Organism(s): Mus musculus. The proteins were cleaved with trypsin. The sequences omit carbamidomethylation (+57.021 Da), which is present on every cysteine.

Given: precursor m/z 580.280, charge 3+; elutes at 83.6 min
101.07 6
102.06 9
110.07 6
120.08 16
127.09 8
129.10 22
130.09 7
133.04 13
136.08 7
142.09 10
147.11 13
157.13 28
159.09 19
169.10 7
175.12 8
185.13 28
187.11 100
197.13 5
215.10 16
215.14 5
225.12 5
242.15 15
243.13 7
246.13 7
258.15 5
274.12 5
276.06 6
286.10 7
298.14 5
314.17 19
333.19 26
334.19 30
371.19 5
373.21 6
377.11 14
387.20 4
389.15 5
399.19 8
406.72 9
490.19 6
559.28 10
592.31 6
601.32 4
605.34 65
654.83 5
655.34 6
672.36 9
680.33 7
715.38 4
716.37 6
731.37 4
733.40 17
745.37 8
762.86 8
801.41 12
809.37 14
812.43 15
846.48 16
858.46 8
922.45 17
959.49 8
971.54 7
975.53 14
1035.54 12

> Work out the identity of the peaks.
| m/z | ion |
|---|---|
| 187.11 | a(2) |
| 129.10 | y(1)-H2O |
| 922.45 | y(7) |
| 215.10 | b(2) |
| 377.11 | int. TDC |
| 809.37 | y(6) |
| 147.11 | y(1) |
| 133.04 | imm. C(cam) |
| 1035.54 | y(8) |
| 102.06 | imm. E |
| 762.86 | y(12) 2+ |
| 858.46 | y(7)-CH4SO |
| 745.37 | y(6)-CH4SO |
| 971.54 | y(8)-CH4SO |
| 680.33 | y(5) |
| 130.09 | y(1)-NH3 |
| 655.34 | y(10) 2+ M+1 |
| 490.19 | int. TDCL |
| 654.83 | y(10) 2+ |
| 389.15 | int. DCL |
| 258.15 | y(2)-H2O |
| 387.20 | int. CLL |

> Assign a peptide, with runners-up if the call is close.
{"DVTDCLLIEM(+15.99)EKEK": 0.99}